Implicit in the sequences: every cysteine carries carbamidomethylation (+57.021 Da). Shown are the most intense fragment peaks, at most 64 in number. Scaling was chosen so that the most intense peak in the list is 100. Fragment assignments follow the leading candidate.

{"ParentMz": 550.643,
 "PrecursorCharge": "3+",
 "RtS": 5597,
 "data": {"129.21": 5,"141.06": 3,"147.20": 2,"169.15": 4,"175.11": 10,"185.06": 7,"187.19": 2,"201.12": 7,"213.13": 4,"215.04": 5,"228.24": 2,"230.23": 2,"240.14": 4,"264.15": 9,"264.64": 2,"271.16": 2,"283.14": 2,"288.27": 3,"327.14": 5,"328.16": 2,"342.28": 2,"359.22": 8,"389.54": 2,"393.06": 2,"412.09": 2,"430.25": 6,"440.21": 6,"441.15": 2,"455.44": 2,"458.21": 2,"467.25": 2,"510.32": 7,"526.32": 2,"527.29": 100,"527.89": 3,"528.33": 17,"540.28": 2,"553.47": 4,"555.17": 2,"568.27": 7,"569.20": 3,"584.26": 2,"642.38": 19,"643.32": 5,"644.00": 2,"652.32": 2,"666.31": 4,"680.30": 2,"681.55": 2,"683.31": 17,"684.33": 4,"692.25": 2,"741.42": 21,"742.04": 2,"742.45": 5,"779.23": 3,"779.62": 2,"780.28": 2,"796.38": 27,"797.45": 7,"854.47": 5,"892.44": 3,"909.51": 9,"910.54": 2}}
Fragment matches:
175.11,y1
288.27,y2
359.22,y3
430.25,y4
527.29,y5
264.15,y5++
642.38,y6
741.42,y7
854.47,y8
683.31,b6
796.38,b7
909.51,b8
271.16,y2-NH3
510.32,y5-NH3
666.31,b6-NH3
892.44,b8-NH3
201.12,a2
643.32,y6 isotope
684.33,b6 isotope
797.45,b7 isotope
910.54,b8 isotope
Top hit: DLKPDNLLVDPAALR, probability 99%
Modified residues: none; Molecular formula: C73H124N20O23; Stretches of unproven order: D1-N6

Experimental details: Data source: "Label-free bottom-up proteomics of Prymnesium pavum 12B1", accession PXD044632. Origin (species): Prymnesium parvum. Experimental condition: strain: 12B1; material: lyophilized cell pellet; extract: tryptic peptides (urea/SDS lysate). The proteins underwent trypsin digestion. The instrument was Orbitrap Fusion, and the fragmentation method was HCD. Fragment m/z values are accurate only to about 0.5.